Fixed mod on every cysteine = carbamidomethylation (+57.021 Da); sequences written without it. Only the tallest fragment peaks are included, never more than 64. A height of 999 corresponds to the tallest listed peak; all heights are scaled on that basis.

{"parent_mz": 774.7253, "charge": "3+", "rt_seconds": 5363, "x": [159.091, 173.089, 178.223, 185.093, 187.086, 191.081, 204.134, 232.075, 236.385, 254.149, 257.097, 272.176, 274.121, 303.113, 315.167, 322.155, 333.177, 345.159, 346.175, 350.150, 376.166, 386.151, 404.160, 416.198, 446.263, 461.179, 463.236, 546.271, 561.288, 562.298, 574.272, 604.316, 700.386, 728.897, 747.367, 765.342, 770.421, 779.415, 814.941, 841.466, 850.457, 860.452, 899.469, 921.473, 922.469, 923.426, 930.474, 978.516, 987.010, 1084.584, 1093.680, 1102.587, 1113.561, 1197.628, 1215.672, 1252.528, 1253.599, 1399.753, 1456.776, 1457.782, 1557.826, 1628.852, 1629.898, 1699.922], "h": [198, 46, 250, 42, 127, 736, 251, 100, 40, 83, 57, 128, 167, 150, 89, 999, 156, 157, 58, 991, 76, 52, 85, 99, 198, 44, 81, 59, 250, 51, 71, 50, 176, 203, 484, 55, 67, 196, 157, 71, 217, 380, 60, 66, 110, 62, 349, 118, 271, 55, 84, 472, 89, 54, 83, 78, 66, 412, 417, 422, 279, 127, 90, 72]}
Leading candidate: YWLCAATGPSIK[GG]IWDLEGK (confidence 99%)
Formula: C107H160N26O30S; Theoretical neutral mass: 2321.1514 Da; Bonds covered: 15 of 18
Peak labels:
a2+: 322.155
b2+: 350.150
y6+: 747.367
y8+: 1102.587
y12+ isotope: 1457.782
y12+: 1456.776
y11+: 1399.753
y7+: 860.452
y16++: 930.474
y13+: 1557.826
y17++: 987.010
y2+: 204.134
y5+: 561.288
y15++: 850.457
y12++: 728.897
imm. W: 159.091
y4+: 446.263
y13++: 779.415
y11++: 700.386
internal LC: 274.121
y14++: 814.941
internal LCA: 345.159
y3+: 333.177
internal CAA: 303.113
y14+: 1628.852
y17-NH3++: 978.516
internal CA: 232.075
internal LCAA: 416.198
y3-H2O+: 315.167
internal CAAT: 404.160
y9+: 1215.672
b3+: 463.236
y15+: 1699.922
y13-H2O++: 770.421
y16-H2O++: 921.473
b8+: 923.426
y8-H2O+: 1084.584
b6+: 765.342
internal PS: 185.093

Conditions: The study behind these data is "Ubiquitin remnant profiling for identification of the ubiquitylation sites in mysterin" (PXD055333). Sample organism: Homo sapiens. The sample: strain: HEK293T; material: cells; genotype: mysterin RZ finger mutant (H4509A) overexpression; extract: K-ε-GG ubiquitin remnant peptide enrichment. Protease: trypsin. Precursors were fragmented using HCD; instrument: Orbitrap Fusion Lumos.